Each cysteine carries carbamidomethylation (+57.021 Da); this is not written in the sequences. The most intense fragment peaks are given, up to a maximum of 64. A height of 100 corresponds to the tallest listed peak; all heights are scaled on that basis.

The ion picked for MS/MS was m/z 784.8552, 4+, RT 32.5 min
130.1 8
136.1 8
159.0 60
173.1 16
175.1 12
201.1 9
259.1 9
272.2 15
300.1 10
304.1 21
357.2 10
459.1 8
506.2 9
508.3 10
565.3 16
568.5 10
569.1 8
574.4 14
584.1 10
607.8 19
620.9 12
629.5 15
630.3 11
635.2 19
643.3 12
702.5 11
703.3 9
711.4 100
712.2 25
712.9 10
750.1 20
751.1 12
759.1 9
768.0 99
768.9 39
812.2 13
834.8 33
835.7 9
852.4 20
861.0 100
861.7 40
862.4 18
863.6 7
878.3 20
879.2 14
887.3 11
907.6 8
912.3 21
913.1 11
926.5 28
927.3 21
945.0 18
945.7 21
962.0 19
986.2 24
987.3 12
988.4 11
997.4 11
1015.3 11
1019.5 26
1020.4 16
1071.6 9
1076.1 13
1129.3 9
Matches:
#1 DGMVTMHDVLDAMWLYENHKDESMLR	near certain
Modified residues: none | Calculated mass: 3135.3922 Da | Mass error: -0.2 ppm | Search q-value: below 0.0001 | Precursor neutral mass: 3135.392 Da | Residues whose order the peaks leave open: D1-G2, T5-D8, Y16-E17, D21-E22, S23-L25
Assigned peaks:
175.1	y1
506.2	y4
750.1	y6
878.3	y7
1015.3	y8
508.3	y8++
1129.3	y9
565.3	y9++
711.4	y11++
768.0	y12++
861.0	y13++
574.4	y13+++
926.5	y14++
962.0	y15++
1019.5	y16++
1076.1	y17++
912.3	y22+++
173.1	b2
304.1	b3
887.3	b8
986.2	b9
607.8	b11++
643.3	b12++
997.4	y8-H2O
635.2	y5 or b6
834.8	y20+++ or b21+++
136.1	immonium Y
159.0	immonium W
751.1	y6 isotope
879.2	y7 isotope
987.3	b9 isotope

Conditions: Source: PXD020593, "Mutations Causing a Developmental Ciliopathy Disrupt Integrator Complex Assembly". The study's record names Drosophila melanogaster and Homo sapiens. The sample: strain: S2. The protease used was trypsin. Acquisition was done on Orbitrap Fusion. Fragment tolerance: 0.5 m/z.